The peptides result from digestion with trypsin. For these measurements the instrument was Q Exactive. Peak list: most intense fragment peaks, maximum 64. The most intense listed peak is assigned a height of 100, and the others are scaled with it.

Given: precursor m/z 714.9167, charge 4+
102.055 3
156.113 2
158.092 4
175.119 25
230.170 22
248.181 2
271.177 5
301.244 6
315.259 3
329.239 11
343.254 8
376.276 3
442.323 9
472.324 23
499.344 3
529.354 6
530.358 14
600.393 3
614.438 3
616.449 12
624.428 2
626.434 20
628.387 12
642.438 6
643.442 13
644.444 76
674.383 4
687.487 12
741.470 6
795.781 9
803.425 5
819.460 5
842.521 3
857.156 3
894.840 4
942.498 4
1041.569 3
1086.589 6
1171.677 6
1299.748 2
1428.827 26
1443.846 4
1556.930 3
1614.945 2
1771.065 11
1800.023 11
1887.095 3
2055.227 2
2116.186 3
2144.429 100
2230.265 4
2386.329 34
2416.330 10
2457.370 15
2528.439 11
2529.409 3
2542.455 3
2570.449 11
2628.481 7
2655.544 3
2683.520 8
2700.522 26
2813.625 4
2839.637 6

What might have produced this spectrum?
(+229.16)-VLGEITEDK(+229.16)LEIVRESDAILR (99%)

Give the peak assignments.
precursor²⁺ = 1428.827, y1 = 175.119, y4 = 472.324, intact tag = 230.170, b4 = 628.387, y13 = 1771.065, b1 = 329.239, b2 = 442.323, b17³⁺ = 795.781, b8 = 1086.589, y10 = 1171.677, a1 = 301.244, b5 = 741.470, y7 = 803.425, y2-NH3 = 271.177, b18³⁺ = 819.460, y8-NH3 = 942.498, y6 = 674.383, b9 = 1443.846, y1-NH3 = 158.092, b19³⁺ = 857.156, y9-NH3 = 1041.569, b6 = 842.521, b3 = 499.344, b10 = 1556.930, immonium E = 102.055, a4 = 600.393, y16 = 2116.186

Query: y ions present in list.
y1, y4, y6, y7, y10, y13 and y16.

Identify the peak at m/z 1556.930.
mz=1556.930; ion=b10; description=the first 10 residues (VLGEITEDKL), charge 1+